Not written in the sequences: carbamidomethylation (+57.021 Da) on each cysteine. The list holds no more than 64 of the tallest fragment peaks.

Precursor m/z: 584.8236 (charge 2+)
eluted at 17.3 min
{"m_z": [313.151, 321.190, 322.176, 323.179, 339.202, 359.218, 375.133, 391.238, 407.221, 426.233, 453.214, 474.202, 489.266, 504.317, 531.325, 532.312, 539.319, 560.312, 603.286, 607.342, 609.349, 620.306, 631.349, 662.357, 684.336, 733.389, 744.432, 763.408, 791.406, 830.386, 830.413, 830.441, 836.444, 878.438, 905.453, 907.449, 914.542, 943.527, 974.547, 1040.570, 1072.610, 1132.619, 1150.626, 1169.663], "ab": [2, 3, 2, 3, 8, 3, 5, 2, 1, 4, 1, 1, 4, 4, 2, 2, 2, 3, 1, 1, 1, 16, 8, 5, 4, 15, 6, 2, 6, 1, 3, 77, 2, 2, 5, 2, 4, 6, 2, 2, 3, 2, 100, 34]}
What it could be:
  QPIPLMENVK (99%)
PTMs: none
Elemental formula: C52H89N13O15S
Mass error: +0.4 ppm
Share of listed intensity explained: 44%
Cleavages seen: 6 of 9
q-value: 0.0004
Protein: Aminoglycoside phosphotransferase domain-containing protein (Amuc_0030, B2UL88)
Protein's organism: Akkermansia muciniphila
Order not fixed by the main ion series: E7-K10
Matched peaks:
321.19: b3-H2O
322.18: b3-NH3
339.20: b3
375.13: internal MEN
474.20: internal MENV
489.27: y4
531.33: b5-H2O
532.31: b5-NH3
620.31: y5
684.34: internal PLMENV
733.39: y6
791.41: b7-H2O
830.44: y7
905.45: b8-H2O
943.53: y8
1040.57: y9

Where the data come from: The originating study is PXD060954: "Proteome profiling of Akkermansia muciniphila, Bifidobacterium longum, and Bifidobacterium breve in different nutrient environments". Sample origin: Akkermansia muciniphila ATCC BAA-835. Sample conditions: strain: ATCC BAA-835; treatment: monoculture; medium: BHI base medium; material: cell pellet; time: 24 h. Enzyme: trypsin. The instrument in this experiment was timsTOF Pro.